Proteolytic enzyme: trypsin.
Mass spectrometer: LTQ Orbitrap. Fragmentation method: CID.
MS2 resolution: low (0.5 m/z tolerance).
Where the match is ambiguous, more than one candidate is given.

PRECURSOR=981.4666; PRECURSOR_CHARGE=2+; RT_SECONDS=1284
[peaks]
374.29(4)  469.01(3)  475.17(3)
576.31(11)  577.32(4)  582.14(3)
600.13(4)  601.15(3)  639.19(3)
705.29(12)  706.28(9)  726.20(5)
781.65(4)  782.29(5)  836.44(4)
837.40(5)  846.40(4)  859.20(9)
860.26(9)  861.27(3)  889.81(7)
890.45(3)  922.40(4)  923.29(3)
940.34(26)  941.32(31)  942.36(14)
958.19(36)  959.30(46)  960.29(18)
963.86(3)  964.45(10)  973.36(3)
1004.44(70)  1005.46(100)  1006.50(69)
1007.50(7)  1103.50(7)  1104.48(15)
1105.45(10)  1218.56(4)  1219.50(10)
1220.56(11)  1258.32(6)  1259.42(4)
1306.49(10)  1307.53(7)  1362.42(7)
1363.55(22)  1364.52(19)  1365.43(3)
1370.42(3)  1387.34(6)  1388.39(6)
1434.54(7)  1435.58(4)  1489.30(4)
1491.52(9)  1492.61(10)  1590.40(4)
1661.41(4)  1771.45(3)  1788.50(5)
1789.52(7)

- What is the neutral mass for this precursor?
  1960.919 Da, obtained as 2 × (m/z − 1.00728).

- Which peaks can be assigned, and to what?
  374.29 → y3
475.17 → y4
576.31 → y5
705.29 → y6
836.44 → y7
1004.44 → y9
1103.50 → y10
1218.56 → y11
1362.42 → y13
600.13 → b7
859.20 → b10
958.19 → b11
890.45 → y8-NH3
582.14 → b7-H2O
639.19 → b8-H2O
726.20 → b9-H2O
940.34 → b11-H2O
577.32 → y5 13C

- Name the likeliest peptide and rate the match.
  {"ALSEAGAGSDVPAMETTAQR": "confident, 99%"}

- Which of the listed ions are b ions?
  b7, b10 and b11.